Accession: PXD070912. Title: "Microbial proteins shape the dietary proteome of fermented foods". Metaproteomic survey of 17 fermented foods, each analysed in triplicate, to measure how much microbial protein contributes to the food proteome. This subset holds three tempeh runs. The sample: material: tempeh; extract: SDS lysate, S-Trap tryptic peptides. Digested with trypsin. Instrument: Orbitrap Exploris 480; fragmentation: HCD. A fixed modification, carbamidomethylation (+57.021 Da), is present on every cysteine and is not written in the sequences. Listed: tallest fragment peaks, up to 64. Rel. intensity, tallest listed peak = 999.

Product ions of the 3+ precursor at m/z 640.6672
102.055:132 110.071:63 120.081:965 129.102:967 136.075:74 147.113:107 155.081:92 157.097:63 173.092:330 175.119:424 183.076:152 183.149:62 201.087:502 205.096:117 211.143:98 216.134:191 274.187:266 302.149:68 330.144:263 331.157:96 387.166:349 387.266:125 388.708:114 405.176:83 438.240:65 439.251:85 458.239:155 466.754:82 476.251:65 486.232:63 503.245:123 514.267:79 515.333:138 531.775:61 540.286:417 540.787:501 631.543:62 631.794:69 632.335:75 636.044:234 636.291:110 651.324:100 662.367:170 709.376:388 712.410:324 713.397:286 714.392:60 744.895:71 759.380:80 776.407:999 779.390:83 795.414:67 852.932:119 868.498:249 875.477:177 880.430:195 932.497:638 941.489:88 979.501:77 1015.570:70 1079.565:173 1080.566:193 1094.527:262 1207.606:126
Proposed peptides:
1) SKDTAPLIDVTQHGYFK 0.99
Modifications: none
Formula: C87H134N22O27
Calculated monoisotopic mass: 1918.9789 Da
Mass error: +0.5 ppm
Matched intensity: 33%
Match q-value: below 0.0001
Residues whose order the peaks leave open: S1-K2, P6-L7, G14-F16
Peak assignments:
102.055 132 unknown
110.071 63 imm H
120.081 965 imm F
129.102 967 y1-H2O
136.075 74 imm Y
147.113 107 y1
155.081 92 unknown
157.097 63 unknown
173.092 330 unknown
175.119 424 unknown
183.076 152 unknown
183.149 62 unknown
201.087 502 unknown
205.096 117 unknown
211.143 98 unknown
216.134 191 b2
274.187 266 unknown
302.149 68 unknown
330.144 263 unknown
331.157 96 b3
387.166 349 unknown
387.266 125 unknown
388.708 114 unknown
405.176 83 unknown
438.240 65 unknown
439.251 85 int PLID
458.239 155 unknown
466.754 82 unknown
476.251 65 unknown
486.232 63 unknown
503.245 123 b5
514.267 79 y4
515.333 138 unknown
531.775 61 unknown
540.286 417 unknown
540.787 501 unknown
631.543 62 unknown
631.794 69 unknown
632.335 75 unknown
636.044 234 unknown
636.291 110 unknown
651.324 100 y5
662.367 170 unknown
709.376 388 y12++
712.410 324 unknown
713.397 286 unknown
714.392 60 unknown
744.895 71 y13++
759.380 80 unknown
776.407 999 unknown
779.390 83 y6
795.414 67 y14++
852.932 119 y15++
868.498 249 unknown
875.477 177 unknown
880.430 195 y7
932.497 638 unknown
941.489 88 b9
979.501 77 y8
1015.570 70 unknown
1079.565 173 unknown
1080.566 193 unknown
1094.527 262 y9
1207.606 126 y10
Looks chimeric with: EAFGVNM[Oxidation]QIVR [z=2] - y1 175.119, b2 201.087, y2 274.187, b4 405.176, y5 662.367, y6 776.407, y7 875.477, y8 932.497, y9 1079.565